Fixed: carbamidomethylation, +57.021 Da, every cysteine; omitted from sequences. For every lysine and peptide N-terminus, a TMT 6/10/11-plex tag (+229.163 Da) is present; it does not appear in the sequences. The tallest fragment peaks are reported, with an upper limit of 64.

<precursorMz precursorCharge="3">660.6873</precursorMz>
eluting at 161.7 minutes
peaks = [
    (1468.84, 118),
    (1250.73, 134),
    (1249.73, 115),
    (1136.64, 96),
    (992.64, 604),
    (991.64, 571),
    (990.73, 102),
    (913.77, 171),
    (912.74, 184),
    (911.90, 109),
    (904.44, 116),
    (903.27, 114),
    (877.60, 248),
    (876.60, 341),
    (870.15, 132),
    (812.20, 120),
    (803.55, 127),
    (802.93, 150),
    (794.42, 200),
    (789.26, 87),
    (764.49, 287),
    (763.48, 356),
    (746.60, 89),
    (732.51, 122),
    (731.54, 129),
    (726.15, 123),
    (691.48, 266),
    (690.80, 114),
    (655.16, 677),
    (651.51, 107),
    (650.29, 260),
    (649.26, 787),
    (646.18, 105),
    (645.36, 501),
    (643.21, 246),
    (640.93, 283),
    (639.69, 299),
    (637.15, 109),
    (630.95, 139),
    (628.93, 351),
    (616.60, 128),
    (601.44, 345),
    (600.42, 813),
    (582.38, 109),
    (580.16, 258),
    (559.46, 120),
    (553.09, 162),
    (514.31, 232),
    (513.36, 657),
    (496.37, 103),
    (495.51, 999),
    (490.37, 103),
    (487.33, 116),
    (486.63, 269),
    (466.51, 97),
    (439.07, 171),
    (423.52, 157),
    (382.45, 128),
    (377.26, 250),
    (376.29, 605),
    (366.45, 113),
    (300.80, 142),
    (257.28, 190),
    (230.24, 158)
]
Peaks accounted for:
* 376.29 = y_1
* 513.36 = y_2
* 257.28 = y_2^2+
* 600.42 = y_3
* 300.80 = y_3^2+
* 731.54 = y_4
* 366.45 = y_4^2+
* 423.52 = y_5^2+
* 495.51 = y_7^2+
* 553.09 = y_8^2+
* 490.37 = b_2
* 763.48 = b_4
* 382.45 = b_4^2+
* 876.60 = b_5
* 991.64 = b_6
* 1249.73 = b_9
* 690.80 = b_10^2+
* 582.38 = y_3-18
* 487.33 = b_6-18^2+
* 559.46 = b_8-18^2+
* 514.31 = y_2 M+1
* 601.44 = y_3 M+1
Top hit: FLCLLDGSNMSHK (secure)
Mods: only the fixed ones
Elemental formula: C81[13C]8H144N20[15N]2O24S2
Theoretical neutral mass: 1979.0374 Da
Error: +1.3 ppm
Share of listed intensity explained: 42%
Bond coverage: 9 of 12
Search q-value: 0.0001
Protein match: tRNA (guanosine(18)-2'-O)-methyltransferase TARBP1 (TARBP1, Q13395)
Location: 1123-1135
Species: Homo sapiens
Measured neutral mass: 1979.040 Da

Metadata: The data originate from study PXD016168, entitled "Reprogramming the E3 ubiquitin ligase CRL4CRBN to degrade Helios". In terms of species, the sample is from Homo sapiens. Conditions of this sample: run type: fraction series; strain: Jurkat; material: cells; health: T-cell acute lymphoblastic leukemia cell line; time: 4 hours; tmt channels: vehicle (DMSO) x3, ALV1 1 µM, ALV2 1 µM; fraction: 21. The peptides come from proteins digested with trypsin. Tandem mass spectra were obtained on Orbitrap Fusion Lumos by means of CID fragmentation. Expect fragment mass errors of up to 0.5 m/z.